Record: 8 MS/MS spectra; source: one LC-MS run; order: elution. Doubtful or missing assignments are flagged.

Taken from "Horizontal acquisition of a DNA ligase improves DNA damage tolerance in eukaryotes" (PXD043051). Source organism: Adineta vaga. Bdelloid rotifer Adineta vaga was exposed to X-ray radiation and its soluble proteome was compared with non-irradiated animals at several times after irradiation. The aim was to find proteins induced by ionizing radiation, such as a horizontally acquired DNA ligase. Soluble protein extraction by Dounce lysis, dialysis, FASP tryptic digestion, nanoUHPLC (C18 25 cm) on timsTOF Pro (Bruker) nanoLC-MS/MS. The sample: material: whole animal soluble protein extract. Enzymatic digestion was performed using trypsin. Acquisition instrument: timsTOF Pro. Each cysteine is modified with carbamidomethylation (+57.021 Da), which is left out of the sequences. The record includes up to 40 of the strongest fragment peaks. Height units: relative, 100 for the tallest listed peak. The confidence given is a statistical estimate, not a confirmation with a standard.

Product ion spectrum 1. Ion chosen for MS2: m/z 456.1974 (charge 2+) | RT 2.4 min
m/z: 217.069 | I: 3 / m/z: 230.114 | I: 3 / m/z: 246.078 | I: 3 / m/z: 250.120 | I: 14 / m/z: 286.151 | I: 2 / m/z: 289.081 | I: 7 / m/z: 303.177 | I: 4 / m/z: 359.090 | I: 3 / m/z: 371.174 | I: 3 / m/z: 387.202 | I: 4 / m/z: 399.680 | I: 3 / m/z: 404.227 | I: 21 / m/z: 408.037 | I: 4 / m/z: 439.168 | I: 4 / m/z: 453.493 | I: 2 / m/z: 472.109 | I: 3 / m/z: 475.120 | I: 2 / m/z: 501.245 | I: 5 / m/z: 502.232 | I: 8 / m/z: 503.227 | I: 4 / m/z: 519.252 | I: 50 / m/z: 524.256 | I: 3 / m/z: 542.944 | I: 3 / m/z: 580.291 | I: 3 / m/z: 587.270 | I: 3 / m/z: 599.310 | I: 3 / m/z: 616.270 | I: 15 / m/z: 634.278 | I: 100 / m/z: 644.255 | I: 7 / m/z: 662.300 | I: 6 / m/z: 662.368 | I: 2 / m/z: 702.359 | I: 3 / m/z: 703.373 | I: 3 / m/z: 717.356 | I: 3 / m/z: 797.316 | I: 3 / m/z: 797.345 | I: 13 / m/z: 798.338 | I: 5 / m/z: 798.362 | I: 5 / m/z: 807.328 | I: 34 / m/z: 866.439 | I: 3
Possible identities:
* NYDDTQR: high, 95%
Chemical formula: C36H54N12O16
Peak annotations:
634.278  y5
519.252  y4
404.227  y3
616.270  y5-H2O
250.120  a2
797.345  y6
501.245  y4-H2O
303.177  y2
387.202  y3-NH3
230.114  int. TQ
286.151  y2-NH3

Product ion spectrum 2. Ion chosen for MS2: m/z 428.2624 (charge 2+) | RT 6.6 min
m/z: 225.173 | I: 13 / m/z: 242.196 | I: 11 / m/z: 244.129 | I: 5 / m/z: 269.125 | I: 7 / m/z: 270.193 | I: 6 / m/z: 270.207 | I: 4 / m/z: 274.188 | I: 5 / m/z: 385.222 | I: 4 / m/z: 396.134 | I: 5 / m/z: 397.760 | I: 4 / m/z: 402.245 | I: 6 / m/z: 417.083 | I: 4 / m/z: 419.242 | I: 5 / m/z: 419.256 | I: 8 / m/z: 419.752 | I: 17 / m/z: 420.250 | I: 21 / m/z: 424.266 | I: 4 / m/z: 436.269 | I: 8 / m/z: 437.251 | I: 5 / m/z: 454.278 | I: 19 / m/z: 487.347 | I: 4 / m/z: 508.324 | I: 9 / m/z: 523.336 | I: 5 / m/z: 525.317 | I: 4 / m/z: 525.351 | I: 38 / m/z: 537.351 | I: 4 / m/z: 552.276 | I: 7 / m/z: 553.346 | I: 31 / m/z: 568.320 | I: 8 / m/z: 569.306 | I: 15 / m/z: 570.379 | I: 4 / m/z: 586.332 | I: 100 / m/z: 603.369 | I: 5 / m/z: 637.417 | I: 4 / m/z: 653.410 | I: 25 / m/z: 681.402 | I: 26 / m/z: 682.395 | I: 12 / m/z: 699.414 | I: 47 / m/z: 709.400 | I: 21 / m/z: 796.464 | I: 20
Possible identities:
* RLPSVQR: moderate, 80%
Peak annotations:
586.332  y5
699.414  y6
525.351  a5
553.346  b5
681.402  b6
653.410  a6
454.278  b4
419.752  parent-NH3 2+
569.306  y5-NH3
682.395  y6-NH3
242.196  a2
436.269  b4-H2O
568.320  y5-H2O
419.256  parent-H2O 2+
402.245  y3
270.193  b2
437.251  b4-NH3
385.222  y3-NH3

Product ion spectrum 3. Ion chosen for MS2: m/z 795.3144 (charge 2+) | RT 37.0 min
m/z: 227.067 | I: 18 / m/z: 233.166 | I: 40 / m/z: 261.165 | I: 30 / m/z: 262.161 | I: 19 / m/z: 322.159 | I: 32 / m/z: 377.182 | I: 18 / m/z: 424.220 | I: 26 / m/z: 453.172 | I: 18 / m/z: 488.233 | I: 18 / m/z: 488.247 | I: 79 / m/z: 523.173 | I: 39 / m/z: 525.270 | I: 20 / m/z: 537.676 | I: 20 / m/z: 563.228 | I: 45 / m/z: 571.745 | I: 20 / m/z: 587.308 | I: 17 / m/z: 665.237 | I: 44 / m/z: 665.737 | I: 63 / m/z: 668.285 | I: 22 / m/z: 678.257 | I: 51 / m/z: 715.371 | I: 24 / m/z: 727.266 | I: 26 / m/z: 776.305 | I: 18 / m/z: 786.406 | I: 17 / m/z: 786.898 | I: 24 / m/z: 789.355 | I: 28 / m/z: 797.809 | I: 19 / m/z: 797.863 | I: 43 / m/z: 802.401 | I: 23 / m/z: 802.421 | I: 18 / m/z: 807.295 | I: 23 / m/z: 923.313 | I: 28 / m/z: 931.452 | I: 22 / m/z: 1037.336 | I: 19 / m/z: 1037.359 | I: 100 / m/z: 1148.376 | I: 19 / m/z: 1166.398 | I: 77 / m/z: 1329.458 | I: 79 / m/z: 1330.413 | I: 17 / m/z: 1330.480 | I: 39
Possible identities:
* FIYEEDDDDEDGK: high, 85%
Chemical formula: C67H92N14O31
Peak annotations:
1037.359  y9
1329.458  y11
1166.398  y10
665.737  y11 2+ isotope
678.257  y6
563.228  y5
665.237  y11 2+
233.166  a2
261.165  b2
424.220  b3
1148.376  y10-H2O

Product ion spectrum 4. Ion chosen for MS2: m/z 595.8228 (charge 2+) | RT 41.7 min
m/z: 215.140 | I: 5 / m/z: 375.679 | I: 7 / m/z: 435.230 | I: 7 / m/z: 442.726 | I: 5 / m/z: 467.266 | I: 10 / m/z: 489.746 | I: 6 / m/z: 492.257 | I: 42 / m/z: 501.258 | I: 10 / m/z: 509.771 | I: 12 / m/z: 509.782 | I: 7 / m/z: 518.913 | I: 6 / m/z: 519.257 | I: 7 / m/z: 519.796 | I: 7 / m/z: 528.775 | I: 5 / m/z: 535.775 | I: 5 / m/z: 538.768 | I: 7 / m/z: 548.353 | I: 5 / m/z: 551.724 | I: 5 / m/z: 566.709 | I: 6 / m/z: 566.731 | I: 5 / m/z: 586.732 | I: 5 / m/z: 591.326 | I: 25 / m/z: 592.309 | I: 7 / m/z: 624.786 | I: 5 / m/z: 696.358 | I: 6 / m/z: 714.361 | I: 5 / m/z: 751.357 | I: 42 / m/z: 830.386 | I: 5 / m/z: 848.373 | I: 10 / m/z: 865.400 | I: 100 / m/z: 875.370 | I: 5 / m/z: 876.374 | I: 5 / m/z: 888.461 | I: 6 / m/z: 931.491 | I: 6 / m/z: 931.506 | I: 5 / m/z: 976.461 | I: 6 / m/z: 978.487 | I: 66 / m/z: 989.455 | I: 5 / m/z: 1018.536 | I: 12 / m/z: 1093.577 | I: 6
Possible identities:
* VLINCVGPYR: very high, 99%
Chemical formula: C53H87N15O14S
Peak annotations:
865.400  y7
978.487  y8
492.257  y4
751.357  y6
591.326  y5
848.373  y7-NH3
489.746  y8 2+

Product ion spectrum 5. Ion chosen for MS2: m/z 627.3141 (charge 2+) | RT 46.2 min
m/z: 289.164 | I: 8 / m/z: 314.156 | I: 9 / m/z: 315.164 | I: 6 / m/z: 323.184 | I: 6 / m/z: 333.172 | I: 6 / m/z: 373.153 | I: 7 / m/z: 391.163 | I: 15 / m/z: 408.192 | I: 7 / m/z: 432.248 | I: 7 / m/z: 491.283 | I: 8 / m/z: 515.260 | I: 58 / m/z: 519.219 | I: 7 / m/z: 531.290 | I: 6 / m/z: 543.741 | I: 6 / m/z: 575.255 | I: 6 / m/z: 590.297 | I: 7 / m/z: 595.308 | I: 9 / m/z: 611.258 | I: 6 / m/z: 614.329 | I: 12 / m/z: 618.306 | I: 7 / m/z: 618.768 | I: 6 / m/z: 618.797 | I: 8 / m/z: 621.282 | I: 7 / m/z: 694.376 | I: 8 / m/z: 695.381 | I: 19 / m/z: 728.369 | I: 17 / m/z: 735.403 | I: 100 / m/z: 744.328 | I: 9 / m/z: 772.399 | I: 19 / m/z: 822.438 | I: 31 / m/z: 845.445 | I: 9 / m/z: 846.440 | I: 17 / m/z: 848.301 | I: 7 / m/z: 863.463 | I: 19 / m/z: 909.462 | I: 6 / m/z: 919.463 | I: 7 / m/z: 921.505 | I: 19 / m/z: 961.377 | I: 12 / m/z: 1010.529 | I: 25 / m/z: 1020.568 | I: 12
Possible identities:
* NEFQPFSGSIK: high, 90%
Chemical formula: C57H84N14O18
Peak annotations:
735.403  y7
1010.529  y9
863.463  y8
846.440  y8-NH3
391.163  b3
845.445  y8-H2O
491.283  y5
618.797  parent-NH3 2+
519.219  b4
373.153  b3-H2O
618.306  parent-H2O 2+
Another precursor seems to contribute: MTVVQVYVGEK (2+, m/z 626.83): y4 432.248, y5 595.308, y6 694.376, y7 822.438, y8 921.505, y9 1020.568

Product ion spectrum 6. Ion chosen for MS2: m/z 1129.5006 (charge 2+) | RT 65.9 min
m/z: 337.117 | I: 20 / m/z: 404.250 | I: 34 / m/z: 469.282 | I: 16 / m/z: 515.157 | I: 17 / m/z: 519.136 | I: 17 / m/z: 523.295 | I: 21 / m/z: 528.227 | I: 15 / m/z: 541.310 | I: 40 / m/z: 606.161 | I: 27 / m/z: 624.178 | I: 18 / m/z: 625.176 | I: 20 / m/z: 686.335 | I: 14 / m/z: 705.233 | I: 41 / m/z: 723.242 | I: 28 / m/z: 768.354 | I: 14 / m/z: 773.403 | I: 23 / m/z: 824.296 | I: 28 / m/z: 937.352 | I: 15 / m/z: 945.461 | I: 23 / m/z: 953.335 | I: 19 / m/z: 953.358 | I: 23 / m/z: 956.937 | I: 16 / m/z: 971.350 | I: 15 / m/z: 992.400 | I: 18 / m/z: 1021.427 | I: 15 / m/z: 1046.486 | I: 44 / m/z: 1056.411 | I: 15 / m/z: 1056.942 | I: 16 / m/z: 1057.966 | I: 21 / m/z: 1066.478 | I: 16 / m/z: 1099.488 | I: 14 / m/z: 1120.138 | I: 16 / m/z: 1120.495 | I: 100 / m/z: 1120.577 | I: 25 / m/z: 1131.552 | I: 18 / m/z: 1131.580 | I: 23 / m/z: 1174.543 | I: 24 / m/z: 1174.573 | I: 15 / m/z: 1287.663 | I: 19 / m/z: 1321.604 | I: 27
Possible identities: unassigned

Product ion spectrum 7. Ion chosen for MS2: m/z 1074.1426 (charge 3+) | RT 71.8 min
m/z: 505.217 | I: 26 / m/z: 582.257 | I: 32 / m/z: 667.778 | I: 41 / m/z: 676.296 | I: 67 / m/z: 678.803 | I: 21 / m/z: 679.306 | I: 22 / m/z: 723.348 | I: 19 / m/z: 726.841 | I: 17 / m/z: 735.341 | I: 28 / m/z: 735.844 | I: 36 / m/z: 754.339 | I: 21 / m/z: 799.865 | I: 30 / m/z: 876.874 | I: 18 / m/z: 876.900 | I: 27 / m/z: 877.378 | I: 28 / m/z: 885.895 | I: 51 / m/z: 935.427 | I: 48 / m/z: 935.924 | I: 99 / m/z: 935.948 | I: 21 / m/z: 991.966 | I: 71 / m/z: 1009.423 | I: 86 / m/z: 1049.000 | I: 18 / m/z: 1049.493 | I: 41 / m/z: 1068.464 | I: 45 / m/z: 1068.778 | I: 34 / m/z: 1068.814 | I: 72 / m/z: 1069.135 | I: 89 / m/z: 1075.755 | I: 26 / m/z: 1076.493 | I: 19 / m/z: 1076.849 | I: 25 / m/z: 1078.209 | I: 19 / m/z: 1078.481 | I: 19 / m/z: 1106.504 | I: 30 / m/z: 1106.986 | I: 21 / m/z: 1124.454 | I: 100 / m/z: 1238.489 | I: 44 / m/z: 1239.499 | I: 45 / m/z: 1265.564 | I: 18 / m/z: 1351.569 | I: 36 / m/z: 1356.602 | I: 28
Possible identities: unidentified

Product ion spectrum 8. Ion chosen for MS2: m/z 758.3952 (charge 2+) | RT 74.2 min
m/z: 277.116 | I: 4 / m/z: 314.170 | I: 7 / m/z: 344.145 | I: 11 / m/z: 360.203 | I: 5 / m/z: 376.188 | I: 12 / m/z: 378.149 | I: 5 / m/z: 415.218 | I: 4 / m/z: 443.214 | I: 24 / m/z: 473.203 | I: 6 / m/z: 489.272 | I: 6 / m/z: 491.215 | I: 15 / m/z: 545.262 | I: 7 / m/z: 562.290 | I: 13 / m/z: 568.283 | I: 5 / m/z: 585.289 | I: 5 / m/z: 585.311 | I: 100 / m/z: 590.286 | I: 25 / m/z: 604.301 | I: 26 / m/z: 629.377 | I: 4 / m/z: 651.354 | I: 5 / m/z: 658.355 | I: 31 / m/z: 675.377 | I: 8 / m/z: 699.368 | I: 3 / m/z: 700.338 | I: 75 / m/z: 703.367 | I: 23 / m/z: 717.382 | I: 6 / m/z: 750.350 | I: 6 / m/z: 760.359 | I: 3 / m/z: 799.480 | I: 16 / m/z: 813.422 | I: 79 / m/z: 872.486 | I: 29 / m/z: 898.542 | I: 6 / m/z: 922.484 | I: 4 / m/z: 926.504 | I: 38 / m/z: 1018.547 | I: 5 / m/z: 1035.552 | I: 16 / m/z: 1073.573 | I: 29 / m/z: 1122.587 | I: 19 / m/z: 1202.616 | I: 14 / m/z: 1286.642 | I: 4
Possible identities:
* VDVEFLLDPQGQR: very high, 99%
Chemical formula: C67H106N18O22
Peak annotations:
585.311  y5
813.422  y7
700.338  y6
926.504  y8
1073.573  y9
590.286  b5
443.214  b4
703.367  b6
491.215  int. DVEF
1202.616  y10
562.290  a5
376.188  int. VEF
344.145  int. DVE
314.170  b3
489.272  int. VEFL
651.354  y11 2+
360.203  y3
568.283  y5-NH3
415.218  a4